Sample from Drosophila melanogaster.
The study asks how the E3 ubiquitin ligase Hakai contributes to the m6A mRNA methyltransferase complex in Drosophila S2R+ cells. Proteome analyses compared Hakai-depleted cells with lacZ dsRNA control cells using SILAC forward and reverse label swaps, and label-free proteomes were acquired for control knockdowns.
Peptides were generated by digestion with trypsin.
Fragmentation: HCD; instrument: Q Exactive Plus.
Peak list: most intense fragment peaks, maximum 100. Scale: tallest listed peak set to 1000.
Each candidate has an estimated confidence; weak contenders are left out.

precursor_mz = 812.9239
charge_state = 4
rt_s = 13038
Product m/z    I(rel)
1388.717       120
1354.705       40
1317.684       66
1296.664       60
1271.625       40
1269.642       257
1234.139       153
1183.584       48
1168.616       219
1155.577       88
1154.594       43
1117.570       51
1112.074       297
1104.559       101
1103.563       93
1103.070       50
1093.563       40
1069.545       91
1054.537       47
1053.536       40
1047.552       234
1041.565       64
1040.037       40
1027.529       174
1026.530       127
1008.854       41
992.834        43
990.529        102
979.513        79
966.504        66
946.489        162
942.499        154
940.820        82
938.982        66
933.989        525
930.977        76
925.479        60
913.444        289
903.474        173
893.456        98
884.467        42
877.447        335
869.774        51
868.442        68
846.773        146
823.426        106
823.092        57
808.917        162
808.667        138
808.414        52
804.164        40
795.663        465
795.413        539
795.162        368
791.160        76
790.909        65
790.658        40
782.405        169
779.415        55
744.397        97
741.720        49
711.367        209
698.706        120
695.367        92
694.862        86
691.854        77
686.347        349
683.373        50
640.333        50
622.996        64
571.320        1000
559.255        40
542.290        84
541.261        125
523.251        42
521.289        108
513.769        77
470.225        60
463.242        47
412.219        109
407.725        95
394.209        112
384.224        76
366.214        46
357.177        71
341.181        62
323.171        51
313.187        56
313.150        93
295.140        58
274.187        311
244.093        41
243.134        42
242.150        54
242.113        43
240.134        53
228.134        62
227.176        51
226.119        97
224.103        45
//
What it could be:
- APGSVEGIAMIENIIEHVAFEVQKDPAEVR: fairly confident, 95%
PTMs: none
Calculated monoisotopic mass: 3247.6547 Da
Mass error: +3.6 ppm
Backbone bonds with an ion: 26 of 29
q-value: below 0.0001
Residues the ladder does not order: P26-E28, V29-R30
Ion assignments: 571.32 y5 | 795.41 y29⁴⁺ M+1 | 933.99 y16²⁺ | 795.66 y29⁴⁺ M+2 | 795.16 y29⁴⁺ | 686.35 y6 | 877.45 y15²⁺ | 274.19 y2 | 1112.07 y19²⁺ | 913.44 b10 | 1047.55 y18²⁺ | 1168.62 y20²⁺ | 711.37 b8 | 1027.53 y28³⁺ | 903.47 y24³⁺ | 782.41 b9 | 808.92 parent-NH3⁴⁺ M+1 | 946.49 y25³⁺ | 942.50 y8 | 1234.14 y21²⁺ | 846.77 y22³⁺ | 808.67 parent-NH3⁴⁺ | 1026.53 b11 | 541.26 b6 | 1388.72 y12 | 698.71 y18³⁺ | 394.21 b5-H2O | 412.22 b5 | 521.29 y9²⁺ | 823.43 y21³⁺ M+1 | 990.53 y17²⁺ | 1104.56 b21²⁺ | 893.46 b25³⁺ | 744.40 y13²⁺ | 226.12 b3 | 407.73 y7²⁺ | 313.15 b4 | 1103.56 y19-NH3²⁺ | 695.37 y12²⁺ M+1 | 1155.58 b12 | 694.86 y12²⁺ | 542.29 y14³⁺ | 979.51 y26³⁺ | 384.22 a5 | 930.98 b18²⁺ | 357.18 internal-IEN | 868.44 y15-H2O²⁺ | 966.50 b19²⁺ | 1317.68 y11 | 623.00 y16³⁺ | 1041.57 y9 | 341.18 internal-KDP | 228.13 internal-NI | 925.48 y8-NH3 | 470.23 internal-PGSVE | 295.14 b4-H2O | 823.09 y21³⁺ | 779.42 y20³⁺ | 242.15 internal-GIA | 808.41 parent-H2O⁴⁺ | 227.18 internal-II | 683.37 a8 | 1103.07 y19-H2O²⁺ | 741.72 y19³⁺ | 463.24 y8-NH3²⁺ | 224.10 internal-PGS-H2O | 242.11 internal-PGS | 523.25 b6-H2O | 884.47 y23³⁺ | 243.13 internal-IE | 244.09 internal-EN | 1040.04 b20²⁺ | 1354.71 y24²⁺